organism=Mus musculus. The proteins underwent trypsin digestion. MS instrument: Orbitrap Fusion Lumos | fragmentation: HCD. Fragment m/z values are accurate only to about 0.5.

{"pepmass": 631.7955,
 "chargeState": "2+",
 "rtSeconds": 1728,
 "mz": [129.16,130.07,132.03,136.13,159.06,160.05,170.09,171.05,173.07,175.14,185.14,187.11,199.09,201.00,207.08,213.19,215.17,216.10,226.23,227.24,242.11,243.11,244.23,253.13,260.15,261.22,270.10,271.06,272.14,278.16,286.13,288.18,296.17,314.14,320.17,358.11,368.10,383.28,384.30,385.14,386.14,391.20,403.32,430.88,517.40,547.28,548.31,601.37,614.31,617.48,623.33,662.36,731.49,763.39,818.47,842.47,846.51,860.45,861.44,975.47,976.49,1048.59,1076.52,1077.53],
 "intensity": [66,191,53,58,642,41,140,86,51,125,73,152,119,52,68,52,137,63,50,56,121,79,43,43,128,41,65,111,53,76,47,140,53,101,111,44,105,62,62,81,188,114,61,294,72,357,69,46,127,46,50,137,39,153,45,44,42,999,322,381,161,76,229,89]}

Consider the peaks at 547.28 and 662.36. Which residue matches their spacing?
The observed gap, 115.08, agrees with the residue mass of aspartate (D), 115.03.

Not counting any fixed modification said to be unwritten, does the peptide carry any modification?
No reportable modification.

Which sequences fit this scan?
WTDPTDGVICR (confident)

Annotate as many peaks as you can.
860.45 y8; 975.47 y9; 547.28 y5; 861.44 y8 iso1; 430.88 y8^2+; 1076.52 y10; 386.14 b3-NH3; 976.49 y9 iso1; 763.39 y7; 288.18 b2; 662.36 y6; 260.15 a2 or y2-H2O; 175.14 y1; 391.20 y3; 1077.53 y10 iso1; 385.14 b3-H2O; 278.16 y2; 548.31 y5 iso1; 270.10 b2-H2O; 403.32 b3; 601.37 b5; 842.47 y8-H2O